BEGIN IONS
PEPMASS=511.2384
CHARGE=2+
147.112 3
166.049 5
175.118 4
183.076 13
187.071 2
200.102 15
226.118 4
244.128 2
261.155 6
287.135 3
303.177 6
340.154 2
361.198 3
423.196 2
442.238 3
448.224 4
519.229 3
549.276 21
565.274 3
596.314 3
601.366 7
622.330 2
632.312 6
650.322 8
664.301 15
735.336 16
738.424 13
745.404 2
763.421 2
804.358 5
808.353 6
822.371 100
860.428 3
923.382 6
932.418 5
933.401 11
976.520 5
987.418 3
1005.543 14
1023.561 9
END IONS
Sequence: AQSADTSWR [confident, 99%]
Modifications: none; Chemical formula: C42H64N14O16; Theoretical neutral mass: 1020.4625 Da; Precursor mass error: -0.2 ppm; Intensity explained: 62%; Bonds covered: 7 of 8; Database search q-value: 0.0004; From protein: Nestin (NES, P48681); Neutral mass: 1020.462 Da; Residues whose order the peaks leave open: A1-Q2
Fragment assignments:
822.37  y7+
549.28  y4+
735.34  y6+
664.30  y5+
200.10  b2+
183.08  b2-NH3+
933.40  y8-NH3+
804.36  y7-H2O+
932.42  y8-H2O+
175.12  y1+
448.22  y3+
287.14  b3+
361.20  y2+
187.07  int(AD)

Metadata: Species sampled: Homo sapiens. Experimental condition: material: kidney glomeruli (laser-microdissected, FFPE biopsy); clinical group: control (time zero kidney transplant). Digested with trypsin. Instrument: Q Exactive.